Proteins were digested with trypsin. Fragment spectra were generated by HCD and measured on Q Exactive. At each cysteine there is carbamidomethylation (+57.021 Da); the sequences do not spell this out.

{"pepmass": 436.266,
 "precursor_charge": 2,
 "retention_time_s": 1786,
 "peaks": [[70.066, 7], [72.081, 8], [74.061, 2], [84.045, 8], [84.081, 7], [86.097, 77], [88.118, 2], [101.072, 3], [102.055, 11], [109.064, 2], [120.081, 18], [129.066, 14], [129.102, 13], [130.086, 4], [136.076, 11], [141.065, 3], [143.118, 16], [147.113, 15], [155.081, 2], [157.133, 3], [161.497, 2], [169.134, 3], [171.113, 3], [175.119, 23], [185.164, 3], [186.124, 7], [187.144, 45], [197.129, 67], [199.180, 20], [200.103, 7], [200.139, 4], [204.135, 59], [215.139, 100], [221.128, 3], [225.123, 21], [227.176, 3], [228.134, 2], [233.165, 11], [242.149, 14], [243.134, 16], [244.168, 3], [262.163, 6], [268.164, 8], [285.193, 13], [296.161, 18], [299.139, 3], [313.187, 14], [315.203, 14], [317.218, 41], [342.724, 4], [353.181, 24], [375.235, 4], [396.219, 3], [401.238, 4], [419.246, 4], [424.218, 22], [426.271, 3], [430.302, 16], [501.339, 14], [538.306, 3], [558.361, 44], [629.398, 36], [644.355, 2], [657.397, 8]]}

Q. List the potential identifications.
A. ELAGAIIGK, 99%

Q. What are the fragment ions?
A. 84.045 = imm. E-H2O | 84.081 = imm. K-NH3 | 86.097 = imm. L/I | 101.072 = int. AG-CO | 102.055 = a1 | 129.066 = int. AG | 129.102 = y1-H2O | 130.086 = y1-NH3 | 143.118 = int. IG-CO | 147.113 = y1 | 171.113 = int. IG | 186.124 = y2-H2O | 199.180 = int. II-CO | 200.103 = int. AGA | 204.135 = y2 | 215.139 = a2 | 225.123 = b2-H2O | 227.176 = int. II | 242.149 = int. LAG | 243.134 = b2 | 296.161 = b3-H2O | 313.187 = int. LAGA | 315.203 = y7++ | 317.218 = y3 | 353.181 = b4-H2O | 424.218 = b5-H2O | 430.302 = y4 | 501.339 = y5 | 558.361 = y6 | 629.398 = y7

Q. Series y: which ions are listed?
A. y1, y2, y3, y4, y5, y6 and y7.

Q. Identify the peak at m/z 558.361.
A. m/z 558.361 is labelled y6, which refers to the last 6 residues (GAIIGK), charge 1+.

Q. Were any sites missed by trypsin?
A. Zero missed sites.

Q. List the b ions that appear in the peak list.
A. b2.